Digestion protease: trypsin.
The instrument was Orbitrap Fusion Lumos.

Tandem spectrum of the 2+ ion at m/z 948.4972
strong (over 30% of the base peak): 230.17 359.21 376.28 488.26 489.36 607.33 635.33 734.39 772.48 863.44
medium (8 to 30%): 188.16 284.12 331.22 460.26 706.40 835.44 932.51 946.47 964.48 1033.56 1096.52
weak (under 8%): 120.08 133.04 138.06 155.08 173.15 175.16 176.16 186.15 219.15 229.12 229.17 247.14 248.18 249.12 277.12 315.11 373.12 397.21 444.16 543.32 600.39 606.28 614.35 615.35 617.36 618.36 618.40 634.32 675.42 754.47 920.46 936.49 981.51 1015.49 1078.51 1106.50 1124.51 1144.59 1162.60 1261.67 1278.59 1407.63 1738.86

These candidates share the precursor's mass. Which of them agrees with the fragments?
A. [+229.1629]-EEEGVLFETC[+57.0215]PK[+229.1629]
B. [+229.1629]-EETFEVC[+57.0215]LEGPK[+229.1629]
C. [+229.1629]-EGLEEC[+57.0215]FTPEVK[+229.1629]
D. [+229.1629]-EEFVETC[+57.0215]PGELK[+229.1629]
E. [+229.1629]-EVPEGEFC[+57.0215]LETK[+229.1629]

Answer: D

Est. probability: 99%
Peak identities:
y1 376.28
y2 489.36
y3 618.40
y4 675.42
y5 772.48
y6 932.51
y7 1033.56
y8 1162.60
y9 1261.67
b1 359.21
b2 488.26
b3 635.33
b4 734.39
b5 863.44
b6 964.48
b7 1124.51
b9 1278.59
b10 1407.63
y3-H2O 600.39
y5-H2O 754.47
y8-H2O 1144.59
b6-H2O 946.47
b7-H2O 1106.50
a1 331.22
a2 460.26
a3 607.33
a4 706.40
a5 835.44
a6 936.49
a7 1096.52
int PG 155.08
int FV-CO 219.15
int VE 229.12
int FV 247.14
int EF-CO 249.12
int EF 277.12
int PGE 284.12
int C[+57.0215]PG 315.11
int PGEL 397.21
int C[+57.0215]PGE 444.16
imm F 120.08
imm C(cam) 133.04
tag ion 230.17